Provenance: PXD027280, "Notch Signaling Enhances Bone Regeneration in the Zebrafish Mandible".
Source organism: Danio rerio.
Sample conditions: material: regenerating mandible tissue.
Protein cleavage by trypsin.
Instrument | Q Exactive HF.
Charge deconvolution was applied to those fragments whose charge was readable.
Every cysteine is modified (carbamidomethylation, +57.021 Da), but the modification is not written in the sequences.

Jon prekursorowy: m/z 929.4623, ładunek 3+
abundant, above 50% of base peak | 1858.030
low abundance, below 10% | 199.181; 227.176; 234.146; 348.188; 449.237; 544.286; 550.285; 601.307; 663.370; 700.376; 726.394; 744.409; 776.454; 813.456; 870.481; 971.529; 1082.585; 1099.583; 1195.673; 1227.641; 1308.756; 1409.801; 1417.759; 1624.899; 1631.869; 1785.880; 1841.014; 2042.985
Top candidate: GFAGLQGLP[Oxidation]GSP[Oxidation]GTTGEQGATGIVGPSGQR
Estimated probability: 35%
Not ruled out: something else, 65%
Measured neutral mass: 2785.365 Da
Matched peaks: {"y6": 601.307, "y7": 700.376, "y9": 870.481, "y12": 1099.583, "y5": 544.286, "b8": 744.409, "y10": 971.529, "b8-18": 726.394, "y22": 2042.985, "y19": 1785.880, "y8": 813.456, "y13": 1227.641}